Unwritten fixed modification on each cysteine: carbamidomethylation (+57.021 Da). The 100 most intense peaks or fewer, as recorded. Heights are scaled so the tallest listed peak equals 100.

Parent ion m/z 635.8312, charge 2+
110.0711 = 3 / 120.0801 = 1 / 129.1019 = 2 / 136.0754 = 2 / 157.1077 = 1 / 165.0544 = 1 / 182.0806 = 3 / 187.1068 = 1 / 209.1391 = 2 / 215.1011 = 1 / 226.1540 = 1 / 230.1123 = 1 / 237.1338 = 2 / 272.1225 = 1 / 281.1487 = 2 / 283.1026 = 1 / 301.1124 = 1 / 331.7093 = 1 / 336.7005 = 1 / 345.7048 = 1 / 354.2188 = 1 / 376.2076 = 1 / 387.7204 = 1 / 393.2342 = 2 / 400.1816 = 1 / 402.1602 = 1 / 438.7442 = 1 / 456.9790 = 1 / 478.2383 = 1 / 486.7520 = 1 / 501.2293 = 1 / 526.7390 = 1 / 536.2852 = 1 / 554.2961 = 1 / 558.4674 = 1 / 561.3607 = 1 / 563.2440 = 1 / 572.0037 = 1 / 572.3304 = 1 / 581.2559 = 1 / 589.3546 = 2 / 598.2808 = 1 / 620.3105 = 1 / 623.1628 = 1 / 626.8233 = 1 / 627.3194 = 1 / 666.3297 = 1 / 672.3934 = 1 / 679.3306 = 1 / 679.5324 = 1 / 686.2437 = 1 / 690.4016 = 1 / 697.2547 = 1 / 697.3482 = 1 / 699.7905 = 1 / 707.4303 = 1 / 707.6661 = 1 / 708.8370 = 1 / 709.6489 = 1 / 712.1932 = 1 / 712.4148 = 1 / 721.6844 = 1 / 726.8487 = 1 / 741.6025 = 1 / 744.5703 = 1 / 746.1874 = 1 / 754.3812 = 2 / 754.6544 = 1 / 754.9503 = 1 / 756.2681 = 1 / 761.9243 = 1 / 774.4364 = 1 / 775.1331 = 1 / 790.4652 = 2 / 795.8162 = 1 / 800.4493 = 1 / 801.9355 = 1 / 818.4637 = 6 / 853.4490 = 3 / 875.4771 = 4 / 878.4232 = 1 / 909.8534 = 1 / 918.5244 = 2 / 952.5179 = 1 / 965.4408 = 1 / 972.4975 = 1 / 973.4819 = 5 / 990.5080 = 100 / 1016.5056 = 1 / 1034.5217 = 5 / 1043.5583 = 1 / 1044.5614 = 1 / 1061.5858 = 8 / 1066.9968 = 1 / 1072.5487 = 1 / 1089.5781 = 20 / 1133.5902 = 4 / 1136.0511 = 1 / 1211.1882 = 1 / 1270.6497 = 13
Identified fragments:
990.51,b9
1089.58,b10
1270.65,parent
1061.59,a10
818.46,b7
1034.52,y9
973.48,b9-NH3
875.48,b8
1133.59,y10
182.08,y1
110.07,imm. H
589.35,b5
237.13,b2
209.14,a2
281.15,y2
393.23,b3
136.08,imm. Y
790.47,a7
1072.55,b10-NH3
690.40,b6
627.32,parent-NH3^2+
672.39,b6-H2O
561.36,a5
800.45,b7-H2O
598.28,int(PVTQGD)
402.16,int(TQGD)
626.82,parent-H2O^2+
486.75,b9-H2O^2+
878.42,y8
272.12,int(GDV)
187.11,int(DV-CO)
301.11,int(QGD)
215.10,int(DV)
1016.51,y9-H2O
581.26,y5
400.18,int(QGDV)
972.50,b9-H2O
230.11,int(TQ)
572.33,b5-NH3
536.29,b10-H2O^2+
563.24,y5-H2O
345.70,b6^2+
336.70,b6-H2O^2+
376.21,b3-NH3
Likeliest peptide: HVRPVTQGDVY (0.99)
PTMs: none | Chemical formula: C56H87N17O17 | Calculated monoisotopic mass: 1269.6466 Da | Precursor error: +1.0 ppm | Backbone bonds with an ion: 9 of 10 | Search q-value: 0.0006 | From protein: Rho-associated protein kinase 1 (ROCK1, Q13464) | Protein positions: 1175-1185 | Order taken from the database: P4-V5

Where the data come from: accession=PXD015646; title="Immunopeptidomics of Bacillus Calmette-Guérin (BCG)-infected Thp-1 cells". No protease was added before measurement. Data acquired on Orbitrap Fusion Lumos.